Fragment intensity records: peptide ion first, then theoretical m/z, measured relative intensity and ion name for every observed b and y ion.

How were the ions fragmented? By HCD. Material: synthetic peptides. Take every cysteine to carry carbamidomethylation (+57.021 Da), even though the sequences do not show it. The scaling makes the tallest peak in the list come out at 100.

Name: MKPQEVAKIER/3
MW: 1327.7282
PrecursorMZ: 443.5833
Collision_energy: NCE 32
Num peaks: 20
175.119 21 y1
209.126 1 y3++
260.143 6 b2
273.174 2 y4++
304.162 6 y2
308.692 2 y5++
358.227 2 y6++
417.246 19 y3
422.748 3 y7++
486.777 13 y8++
535.304 100 y9++
545.341 12 y4
599.351 9 y10++
614.297 2 b5
616.378 25 y5
713.365 1 b6
715.446 20 y6
844.489 40 y7
972.547 14 y8
1069.600 1 y9

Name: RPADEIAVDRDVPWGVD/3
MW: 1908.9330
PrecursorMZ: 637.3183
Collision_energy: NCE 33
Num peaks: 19
134.045 7 y1
233.113 6 y2
254.161 1 b2
290.135 2 y3
440.225 9 b4
476.214 1 y4
562.296 2 b10++
569.268 5 b5
573.267 8 y5
619.810 46 b11++
669.344 35 b12++
682.352 3 b6
717.870 4 b13++
753.389 2 b7
810.910 16 b14++
839.421 100 b15++
888.955 3 b16++
967.484 2 b9
1238.612 2 b11

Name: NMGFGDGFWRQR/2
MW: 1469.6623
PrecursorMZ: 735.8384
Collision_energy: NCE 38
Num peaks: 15
175.119 26 y1
246.091 37 b2
303.112 17 b3
303.178 11 y2
425.228 100 y6++
459.279 2 y3
482.741 3 y7++
511.252 3 y8++
584.786 4 y9++
613.297 9 y10++
645.358 2 y4
678.817 7 y11++
849.448 9 y6
1021.496 2 y8
1168.499 2 b10

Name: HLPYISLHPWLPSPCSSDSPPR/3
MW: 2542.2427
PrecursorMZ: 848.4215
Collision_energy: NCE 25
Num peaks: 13
251.150 41 b2
456.257 5 y4
501.719 2 y9++
622.832 2 b10++
679.374 11 b11++
711.382 6 b6
791.870 8 y14++
960.457 2 y17++
961.525 6 b8
1147.057 100 y20++
1186.516 18 y11
1203.599 2 y21++
1582.732 5 y14

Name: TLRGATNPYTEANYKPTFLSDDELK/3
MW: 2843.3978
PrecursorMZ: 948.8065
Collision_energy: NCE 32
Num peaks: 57
147.113 18 y1
215.139 3 b2
260.197 20 y2
357.698 4 b7++
371.240 12 b3
389.239 5 y3
406.225 16 b8++
428.262 1 b4
487.756 5 b9++
499.299 4 b5
504.266 14 y4
538.280 14 b10++
582.793 5 y10++
600.346 6 b6
602.801 8 b11++
619.293 6 y5
638.320 7 b12++
646.840 8 y11++
695.341 4 b13++
706.325 16 y6
714.389 74 b7
728.372 2 y12++
776.873 10 b14++
785.393 2 y13++
811.442 2 b8
819.409 10 y7
820.912 4 y14++
840.921 2 b15++
885.433 2 y15++
889.447 4 b16++
935.957 1 y16++
939.971 1 b17++
966.478 9 y8
974.505 19 b9
1013.505 2 b18++
1066.015 2 y18++
1067.526 8 y9
1070.047 1 b19++
1075.553 13 b10
1164.578 100 y10
1171.077 3 b21++
1173.560 1 y20++
1204.596 20 b11
1228.590 6 b22++
1237.590 1 y22++
1275.633 14 b12
1292.673 12 y11
1293.111 4 b23++
1349.653 3 b24++
1389.676 20 b13
1455.737 4 y12
1552.739 16 b14
1569.780 8 y13
1640.817 2 y14
1680.834 7 b15
1769.859 1 y15
1870.907 1 y16

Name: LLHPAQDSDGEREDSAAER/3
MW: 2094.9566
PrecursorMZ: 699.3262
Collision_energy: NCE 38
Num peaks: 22
175.119 21 y1
227.175 1 b2
304.162 1 y2
364.234 35 b3
375.199 2 y3
446.236 2 y4
467.223 4 y8++
532.324 1 b5
533.268 27 y5
560.255 50 y10++
617.768 1 y11++
648.295 5 y6
661.284 30 y12++
718.798 5 y13++
777.337 5 y7
782.827 9 y14++
818.346 19 y15++
866.872 100 y16++
933.438 1 y8
935.402 4 y17++
1119.503 2 y10
1234.529 1 y11

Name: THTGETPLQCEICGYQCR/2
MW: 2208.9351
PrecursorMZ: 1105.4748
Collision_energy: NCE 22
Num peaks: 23
239.114 31 b2
340.162 22 b3
463.208 15 y3
526.226 29 b5
627.273 80 b6
683.293 10 y5
837.410 14 b8
843.324 28 y6
956.408 14 y7
965.469 18 b9
986.422 100 y16++
1054.951 26 y17++
1125.499 12 b10
1245.481 18 y9
1367.626 23 b12
1373.540 12 y10
1527.657 15 b13
1583.676 76 y12
1584.678 34 b14
1684.724 19 y13
1747.741 9 b15
1870.788 17 y15
1971.836 32 y16

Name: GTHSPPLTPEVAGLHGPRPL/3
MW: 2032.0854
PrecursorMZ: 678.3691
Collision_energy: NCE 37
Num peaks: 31
229.155 9 y2
289.140 4 b6++
296.135 48 b3
338.698 22 y6++
383.167 39 b4
395.240 7 y7++
423.751 6 y8++
459.269 9 y9++
480.220 5 b5
482.309 20 y4
508.804 5 y10++
539.330 61 y5
558.788 2 b11++
573.325 2 y11++
621.851 25 y12++
672.375 13 y13++
676.389 49 y6
690.357 9 b7
777.444 9 y15++
789.473 10 y7
791.405 15 b8
825.970 37 y16++
846.494 47 y8
917.532 60 y9
1016.600 29 y10
1116.568 2 b11
1145.643 13 y11
1242.695 100 y12
1343.743 15 y13
1456.827 9 y14
1553.880 13 y15

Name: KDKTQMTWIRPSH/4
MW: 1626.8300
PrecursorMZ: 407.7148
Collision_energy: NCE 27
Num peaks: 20
156.077 56 y1
243.109 2 y2
244.129 10 b2
248.635 2 y4++
305.177 5 y5++
340.162 14 y3
398.217 18 y6++
448.741 35 y7++
462.243 19 y11+++
462.583 12 b11+++
496.263 16 y4
500.586 100 y12+++
510.253 3 b8++
514.261 28 y8++
578.290 6 y9++
609.347 15 y5
628.814 22 y10++
795.426 12 y6
896.474 7 y7
1027.514 3 y8

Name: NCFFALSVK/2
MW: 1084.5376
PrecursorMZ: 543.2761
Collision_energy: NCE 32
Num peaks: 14
147.113 21 y1
246.181 15 y2
275.081 53 b2
332.705 1 y6++
333.213 45 y3
422.149 14 b3
446.297 27 y4
486.255 6 y8++
517.334 55 y5
569.218 1 b4
640.255 1 b5
664.403 100 y6
811.471 95 y7
971.502 8 y8

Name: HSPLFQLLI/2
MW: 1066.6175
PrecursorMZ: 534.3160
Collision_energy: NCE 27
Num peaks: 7
132.102 42 y1
245.186 51 y2
355.685 42 b6++
412.227 35 b7++
582.303 22 b5
710.362 81 b6
823.446 100 b7